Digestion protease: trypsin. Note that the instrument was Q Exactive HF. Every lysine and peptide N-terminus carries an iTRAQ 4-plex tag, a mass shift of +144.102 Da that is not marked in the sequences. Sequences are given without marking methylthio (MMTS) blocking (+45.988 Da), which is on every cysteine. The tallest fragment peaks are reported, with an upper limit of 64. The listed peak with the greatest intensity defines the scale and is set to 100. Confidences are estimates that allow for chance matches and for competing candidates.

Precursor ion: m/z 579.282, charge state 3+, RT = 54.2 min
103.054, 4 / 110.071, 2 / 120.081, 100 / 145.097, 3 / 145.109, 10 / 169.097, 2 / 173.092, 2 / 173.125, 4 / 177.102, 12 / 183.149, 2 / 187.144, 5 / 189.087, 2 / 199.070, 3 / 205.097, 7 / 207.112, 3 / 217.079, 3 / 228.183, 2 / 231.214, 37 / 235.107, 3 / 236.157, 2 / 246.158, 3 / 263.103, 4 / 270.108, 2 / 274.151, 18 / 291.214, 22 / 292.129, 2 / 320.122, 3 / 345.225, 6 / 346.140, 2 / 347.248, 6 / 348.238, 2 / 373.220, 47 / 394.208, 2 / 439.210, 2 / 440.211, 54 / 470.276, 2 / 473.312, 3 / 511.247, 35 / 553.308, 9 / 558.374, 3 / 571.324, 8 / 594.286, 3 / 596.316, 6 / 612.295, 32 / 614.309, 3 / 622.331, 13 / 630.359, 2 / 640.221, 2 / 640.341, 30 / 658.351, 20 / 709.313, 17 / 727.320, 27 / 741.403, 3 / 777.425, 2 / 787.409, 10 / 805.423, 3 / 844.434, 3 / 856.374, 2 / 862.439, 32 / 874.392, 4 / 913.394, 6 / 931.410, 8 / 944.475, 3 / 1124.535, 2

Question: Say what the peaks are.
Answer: y1 +K at 291.21, y2 +C at 440.21, y3 +A at 511.25, y4 +T at 612.30, y5 +D at 727.32, y6 +F at 874.39, y7 +G at 931.41, b1 +E at 274.15, b2 +V at 373.22, b3 +P at 470.28, b4 +T at 571.32, b5 +S at 658.35, b6 +F at 805.42, b7 +G at 862.44, b9 +FD at 1124.54, y4-18 at 594.29, y5-18 at 709.31, y6-18 at 856.37, y7-18 at 913.39, b4-18 at 553.31, b5-18 at 640.34, b6-18 at 787.41, b7-18 at 844.43, a1 at 246.16, a2 at 345.23, a5 at 630.36, a6 at 777.43, int. TA-28 at 145.10, int. TA at 173.09, int. FG-28 at 177.10, int. TS at 189.09, int. DT-18 at 199.07, int. FG at 205.10, int. SF-28 at 207.11, int. DT at 217.08, int. SF at 235.11, int. FD at 263.10, int. SFG at 292.13, int. GFD at 320.12, immonium F at 120.08, tag ion at 145.11

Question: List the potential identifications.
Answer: EVPTSFGFDTACK
How sure: confident, 99%

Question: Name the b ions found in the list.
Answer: b1, b2, b3, b4, b5, b6, b7 and b9.

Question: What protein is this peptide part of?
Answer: Pyrophosphate--fructose 6-phosphate 1-phosphotransferase subunit beta (PFP-BETA, A0A9R1BXJ5, Triticum turgidum), residues 229 to 241; the same sequence is also encoded elsewhere (other genes: 2).